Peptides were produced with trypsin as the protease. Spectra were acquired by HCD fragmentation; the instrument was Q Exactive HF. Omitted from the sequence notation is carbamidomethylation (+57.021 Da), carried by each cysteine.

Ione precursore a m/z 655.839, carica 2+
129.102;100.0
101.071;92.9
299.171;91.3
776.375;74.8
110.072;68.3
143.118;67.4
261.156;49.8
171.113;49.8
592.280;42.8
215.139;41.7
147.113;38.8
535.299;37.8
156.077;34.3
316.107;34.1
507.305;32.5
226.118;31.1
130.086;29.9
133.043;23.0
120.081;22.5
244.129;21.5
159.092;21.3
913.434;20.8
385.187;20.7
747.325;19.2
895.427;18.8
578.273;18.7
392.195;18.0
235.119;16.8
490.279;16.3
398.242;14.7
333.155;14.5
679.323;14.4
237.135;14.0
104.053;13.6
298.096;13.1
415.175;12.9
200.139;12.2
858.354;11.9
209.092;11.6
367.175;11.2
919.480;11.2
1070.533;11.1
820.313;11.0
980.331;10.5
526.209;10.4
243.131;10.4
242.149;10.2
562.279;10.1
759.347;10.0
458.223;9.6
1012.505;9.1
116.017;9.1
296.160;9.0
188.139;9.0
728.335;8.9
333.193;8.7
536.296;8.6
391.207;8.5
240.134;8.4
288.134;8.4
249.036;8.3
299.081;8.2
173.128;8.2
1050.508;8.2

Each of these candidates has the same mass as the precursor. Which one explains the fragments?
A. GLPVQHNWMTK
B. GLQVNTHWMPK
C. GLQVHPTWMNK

C, sequence GLQVHPTWMNK. The b and y ion matches total 3 for A, 6 for B and 14 for C.

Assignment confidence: 99%
Fragment annotation: imm Q at 101.071, imm M at 104.053, imm H at 110.072, y1-H2O at 129.102, y1-NH3 at 130.086, a2 at 143.118, y1 at 147.113, imm W at 159.092, b2 at 171.113, int(HP) at 235.119, int(VH) at 237.135, int(LQ) at 242.149, y2-NH3 at 244.129, y2 at 261.156, int(TW) at 288.134, b3 at 299.171, int(PTW-H2O) at 367.175, int(PTW) at 385.187, y3 at 392.195, b4 at 398.242, a5 at 507.305, b5 at 535.299, y4 at 578.273, y5 at 679.323, y6-NH3 at 759.347, y6 at 776.375, y7-H2O at 895.427, y7 at 913.434, b8 at 919.480, y8 at 1012.505, b9 at 1050.508